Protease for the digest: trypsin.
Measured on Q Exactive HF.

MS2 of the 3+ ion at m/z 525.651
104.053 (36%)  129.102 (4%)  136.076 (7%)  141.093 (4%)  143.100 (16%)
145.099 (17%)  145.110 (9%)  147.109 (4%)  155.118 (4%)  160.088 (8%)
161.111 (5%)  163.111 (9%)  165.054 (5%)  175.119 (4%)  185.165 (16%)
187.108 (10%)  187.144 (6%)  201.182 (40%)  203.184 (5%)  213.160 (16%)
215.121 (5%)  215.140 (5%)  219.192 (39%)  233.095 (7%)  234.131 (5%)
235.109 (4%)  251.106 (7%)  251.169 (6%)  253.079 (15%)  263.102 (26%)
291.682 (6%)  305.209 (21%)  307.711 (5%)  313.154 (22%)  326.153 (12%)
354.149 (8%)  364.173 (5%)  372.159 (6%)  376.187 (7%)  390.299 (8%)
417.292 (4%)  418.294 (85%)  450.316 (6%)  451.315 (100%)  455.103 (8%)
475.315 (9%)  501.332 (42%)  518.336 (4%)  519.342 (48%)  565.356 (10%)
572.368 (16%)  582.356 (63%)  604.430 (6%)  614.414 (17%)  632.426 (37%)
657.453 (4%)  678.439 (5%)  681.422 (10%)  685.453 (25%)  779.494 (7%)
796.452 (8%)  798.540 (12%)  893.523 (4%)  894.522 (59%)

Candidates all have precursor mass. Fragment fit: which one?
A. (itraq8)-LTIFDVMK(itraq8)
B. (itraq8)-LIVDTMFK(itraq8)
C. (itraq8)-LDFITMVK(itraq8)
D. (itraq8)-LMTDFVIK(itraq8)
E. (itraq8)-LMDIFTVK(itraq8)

Option A, (itraq8)-LTIFDVMK(itraq8). Looking at matched b and y ions, we get 10 for A, 2 for B, 4 for C, 2 for D and 2 for E.

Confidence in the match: firm, 99%
Marked peaks: [(451.315, "y1"), (418.294, "b1"), (582.356, "y2"), (894.522, "b5"), (519.342, "b2"), (501.332, "b2-18"), (632.426, "b3"), (104.053, "immonium M"), (263.102, "int(FD)"), (305.209, "cleaved tag"), (614.414, "b3-18"), (681.422, "y3"), (796.452, "y4"), (390.299, "a1"), (779.494, "b4"), (376.187, "int(IFD)"), (291.682, "y2(2+)"), (187.144, "int(TI-28)"), (604.430, "a3"), (215.140, "int(TI)"), (235.109, "int(FD-28)")]